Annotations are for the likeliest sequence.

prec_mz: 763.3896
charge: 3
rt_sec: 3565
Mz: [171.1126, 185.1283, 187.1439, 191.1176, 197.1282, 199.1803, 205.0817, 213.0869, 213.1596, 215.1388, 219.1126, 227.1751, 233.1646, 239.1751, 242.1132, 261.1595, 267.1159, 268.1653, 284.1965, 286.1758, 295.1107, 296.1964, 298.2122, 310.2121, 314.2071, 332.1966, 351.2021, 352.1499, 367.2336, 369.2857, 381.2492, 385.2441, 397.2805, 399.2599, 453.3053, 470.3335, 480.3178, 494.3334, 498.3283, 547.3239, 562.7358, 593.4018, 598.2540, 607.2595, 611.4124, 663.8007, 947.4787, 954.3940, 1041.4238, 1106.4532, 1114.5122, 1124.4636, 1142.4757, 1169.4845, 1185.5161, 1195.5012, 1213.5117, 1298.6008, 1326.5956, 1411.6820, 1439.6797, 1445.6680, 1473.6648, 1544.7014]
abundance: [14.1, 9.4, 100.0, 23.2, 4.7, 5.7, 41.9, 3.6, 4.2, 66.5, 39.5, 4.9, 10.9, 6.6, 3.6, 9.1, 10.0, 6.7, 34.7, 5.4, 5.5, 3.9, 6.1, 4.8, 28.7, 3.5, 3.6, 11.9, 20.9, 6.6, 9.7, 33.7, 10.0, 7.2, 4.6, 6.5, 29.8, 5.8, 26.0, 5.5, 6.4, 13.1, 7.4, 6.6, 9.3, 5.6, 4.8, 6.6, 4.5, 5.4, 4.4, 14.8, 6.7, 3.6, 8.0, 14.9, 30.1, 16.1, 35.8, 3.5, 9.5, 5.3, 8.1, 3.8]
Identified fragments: 205.0817 y2, 352.1499 y3, 215.1388 b2, 314.2071 b3, 385.2441 b4, 498.3283 b5, 611.4124 b6, 197.1282 b2-H2O, 296.1964 b3-H2O, 367.2336 b4-H2O, 480.3178 b5-H2O, 593.4018 b6-H2O, 187.1439 a2, 470.3335 a5, 171.1126 internal VA, 185.1283 internal AL, 191.1176 internal FA-CO, 199.1803 internal LL-CO, 213.0869 internal PD, 213.1596 internal IV, 219.1126 internal FA, 227.1751 internal LL, 233.1646 internal LF-CO, 261.1595 internal LF, 268.1653 internal TAL-H2O, 284.1965 internal IVA, 286.1758 internal TAL, 298.2122 internal ALL, 332.1966 internal ALF, 397.2805 internal IVAL
Interpretation: TIVALLPDSGDRYYSTALFAD
Estimated confidence: good, 90%
Mods: none; Elemental formula: C104H158N24O34; Explained intensity: 67%; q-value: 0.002; Protein's organism: Roseburia intestinalis; Observed mass: 2287.147 Da

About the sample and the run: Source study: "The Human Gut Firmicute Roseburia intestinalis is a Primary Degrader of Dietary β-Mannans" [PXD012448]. The analysed material came from Roseburia intestinalis L1-82. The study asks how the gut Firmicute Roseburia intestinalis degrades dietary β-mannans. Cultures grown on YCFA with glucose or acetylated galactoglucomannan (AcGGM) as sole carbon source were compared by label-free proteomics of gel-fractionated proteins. Experimental condition: strain: L1-82; genome: PRJNA30005; medium: YCFA with 0.5% glucose; time: mid-exponential phase. enzyme=trypsin. How were the spectra acquired? On Q Exactive, using HCD.